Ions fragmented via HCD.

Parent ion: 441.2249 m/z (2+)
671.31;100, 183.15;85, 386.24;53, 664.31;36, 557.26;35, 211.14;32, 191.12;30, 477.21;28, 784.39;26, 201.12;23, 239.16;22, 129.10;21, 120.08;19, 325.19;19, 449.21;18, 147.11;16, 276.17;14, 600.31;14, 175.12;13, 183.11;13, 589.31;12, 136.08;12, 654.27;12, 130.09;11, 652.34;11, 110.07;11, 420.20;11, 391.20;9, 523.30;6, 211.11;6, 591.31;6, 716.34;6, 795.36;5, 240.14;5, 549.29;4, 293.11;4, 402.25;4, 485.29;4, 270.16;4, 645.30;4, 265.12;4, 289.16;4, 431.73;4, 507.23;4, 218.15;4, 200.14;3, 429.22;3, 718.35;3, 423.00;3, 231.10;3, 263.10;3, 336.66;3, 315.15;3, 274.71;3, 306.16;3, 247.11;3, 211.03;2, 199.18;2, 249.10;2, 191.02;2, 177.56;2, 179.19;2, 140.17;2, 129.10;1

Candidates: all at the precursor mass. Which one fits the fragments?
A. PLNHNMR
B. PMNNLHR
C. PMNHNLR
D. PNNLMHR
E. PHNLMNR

A: PLNHNMR. b and y ion matches: 8 for A, 3 for B, 4 for C, 2 for D and 4 for E.

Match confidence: 99%
Peaks accounted for:
- 671.31: y5
- 183.15: a2
- 557.26: y4
- 211.14: b2
- 784.39: y6
- 325.19: b3
- 175.12: y1
- 654.27: y5-NH3
- 110.07: imm H
- 420.20: y3
- 306.16: y2